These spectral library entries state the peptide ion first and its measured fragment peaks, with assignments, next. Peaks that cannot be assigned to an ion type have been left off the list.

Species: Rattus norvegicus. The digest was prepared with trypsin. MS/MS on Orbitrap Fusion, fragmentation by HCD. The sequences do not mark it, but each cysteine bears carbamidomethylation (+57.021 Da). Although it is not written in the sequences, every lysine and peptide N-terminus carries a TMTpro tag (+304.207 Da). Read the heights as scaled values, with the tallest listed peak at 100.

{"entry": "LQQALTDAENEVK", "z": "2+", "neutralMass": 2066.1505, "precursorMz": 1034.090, "peaks": [[201.087,3,"int AE"],[217.082,2,"int TD"],[244.093,2,"int EN"],[257.124,2,"int QQ"],[305.214,39,"whole tag"],[316.113,3,"int DAE"],[390.303,31,"a1"],[418.298,72,"b1"],[434.294,3,"y1-NH3"],[451.319,100,"y1"],[518.362,5,"a2"],[546.357,33,"b2"],[550.388,28,"y2"],[646.419,9,"a3"],[661.420,3,"y3-H2O"],[674.416,37,"b3"],[679.429,9,"y3"],[717.456,9,"a4"],[745.452,39,"b4"],[776.445,4,"y4-NH3"],[793.473,17,"y4"],[830.541,5,"a5"],[858.536,22,"b5"],[904.504,4,"y5-H2O"],[922.512,5,"y5"],[959.583,7,"b6"],[993.552,14,"y6"],[1074.611,21,"b7"],[1090.564,2,"y7-H2O"],[1108.579,5,"y7"],[1145.645,5,"b8"],[1209.625,8,"y8"],[1274.685,3,"b9"],[1388.728,4,"b10"],[1616.833,3,"b12"]]}
Chance of being right: 90%

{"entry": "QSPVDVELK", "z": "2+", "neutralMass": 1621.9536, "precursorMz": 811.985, "peaks": [[305.214,37,"whole tag"],[312.155,16,"int PVD"],[344.145,5,"int DVE"],[399.187,6,"int SPVD"],[405.278,27,"a1"],[411.223,7,"int PVDV"],[433.273,100,"b1"],[451.320,85,"y1"],[492.310,16,"a2"],[502.294,7,"b2-H2O"],[520.305,52,"b2"],[540.266,5,"int PVDVE"],[564.404,46,"y2"],[675.435,7,"y3-H2O"],[688.431,14,"a4"],[693.447,26,"y3"],[716.426,21,"b4"],[792.515,37,"y4"],[831.453,72,"b5"],[907.541,18,"y5"],[930.522,14,"b6"],[1031.562,4,"a7"],[1059.563,24,"b7"],[1103.664,19,"y7"],[1172.647,10,"b8"],[1190.696,11,"y8"]]}
Chance of being right: 99%

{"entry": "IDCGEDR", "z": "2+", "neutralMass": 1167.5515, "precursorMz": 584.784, "peaks": [[157.108,5,"y1-H2O"],[158.092,15,"y1-NH3"],[159.076,2,"int GE-CO"],[175.119,100,"y1"],[187.072,3,"int GE"],[218.060,3,"int CG"],[272.135,2,"y2-H2O"],[273.119,11,"y2-NH3"],[276.065,5,"int DC"],[290.146,42,"y2"],[302.099,2,"int GED"],[305.214,12,"whole tag"],[333.086,2,"int DCG"],[347.102,7,"int CGE"],[390.303,7,"a1"],[418.298,14,"b1"],[459.184,3,"y4-NH3"],[462.129,7,"int DCGE"],[476.210,5,"y4"],[533.325,23,"b2"],[618.230,5,"y5-H2O"],[619.214,13,"y5-NH3"],[636.240,73,"y5"],[665.361,3,"a3"],[693.356,3,"b3"],[734.241,3,"y6-NH3"],[750.377,7,"b4"],[751.268,8,"y6"],[851.424,3,"a5"],[879.419,5,"b5"],[994.450,2,"b6"]]}
Chance of being right: 99%

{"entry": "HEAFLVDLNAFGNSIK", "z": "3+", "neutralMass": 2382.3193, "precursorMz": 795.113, "peaks": [[120.081,37,"imm F"],[158.092,4,"int NA-CO"],[173.129,3,"int SI-CO"],[183.113,3,"int SI-H2O"],[185.165,3,"int LV-CO"],[186.087,5,"int NA"],[191.118,4,"int AF-CO"],[201.123,8,"int SI"],[202.082,3,"int NS"],[213.160,3,"int LV"],[219.113,5,"int AF"],[221.640,3,"b1 2+"],[228.134,5,"int LN"],[229.118,5,"int DL"],[233.165,5,"int FL-CO"],[261.160,4,"int FL"],[286.161,27,"b2 2+"],[299.171,4,"int LNA"],[305.214,16,"whole tag"],[321.680,72,"b3 2+"],[328.186,7,"int LVD"],[343.161,5,"int DLN"],[395.214,100,"b4 2+"],[414.198,8,"int DLNA"],[414.278,6,"a1"],[442.273,24,"b1"],[442.749,5,"b5-H2O 2+"],[451.320,95,"y1"],[451.756,37,"b5 2+"],[475.255,2,"int FLVD"],[501.290,8,"b6 2+"],[543.321,3,"a2"],[549.799,3,"b7-H2O 2+"],[558.804,53,"b7 2+"],[564.404,27,"y2"],[571.316,20,"b2"],[614.358,3,"a3"],[633.426,2,"y3-H2O"],[642.353,32,"b3"],[651.436,14,"y3"],[707.887,10,"b10 2+"],[761.426,7,"a4"],[765.478,7,"y4"],[789.421,44,"b4"],[805.473,5,"y5-NH3"],[822.500,16,"y5"],[874.508,3,"a5"],[902.505,20,"b5"],[952.543,3,"y6-NH3"],[969.570,6,"y6"],[1001.574,7,"b6"],[1116.599,8,"b7"]]}
Chance of being right: 99%

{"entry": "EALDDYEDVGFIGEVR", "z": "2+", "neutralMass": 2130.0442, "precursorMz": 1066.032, "peaks": [[120.081,20,"imm F"],[136.076,26,"imm Y"],[175.119,66,"y1"],[274.187,100,"y2"],[305.214,45,"whole tag"],[406.262,35,"a1"],[434.256,57,"b1"],[505.294,48,"b2"],[618.377,24,"b3"],[733.403,28,"b4"],[777.424,22,"y7"],[848.431,44,"b5"],[876.493,98,"y8"],[1283.620,24,"y11"],[1398.644,30,"y12"]]}
Chance of being right: 99%

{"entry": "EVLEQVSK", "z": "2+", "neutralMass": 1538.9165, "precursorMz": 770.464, "peaks": [[185.165,2,"int VL-CO"],[213.160,2,"int VL"],[240.098,3,"int EQ-H2O"],[243.134,2,"int LE"],[258.108,2,"int EQ"],[305.214,32,"whole tag"],[315.166,1,"int QVS"],[342.202,3,"int VLE"],[371.192,3,"int LEQ"],[406.262,17,"a1"],[434.257,100,"b1"],[451.320,45,"y1"],[470.261,2,"int VLEQ"],[505.330,17,"a2"],[520.342,2,"y2-H2O"],[533.325,62,"b2"],[538.352,57,"y2"],[618.414,7,"a3"],[637.420,19,"y3"],[646.409,37,"b3"],[747.460,8,"a4"],[748.452,8,"y4-NH3"],[761.954,4,"precursor-NH3 2+"],[765.478,13,"y4"],[775.452,44,"b4"],[875.516,7,"a5"],[894.521,14,"y5"],[903.510,44,"b5"],[974.581,5,"a6"],[1002.579,17,"b6"],[1007.605,11,"y6"],[1071.598,3,"b7-H2O"],[1089.611,7,"b7"],[1106.670,5,"y7"]]}
Chance of being right: 99%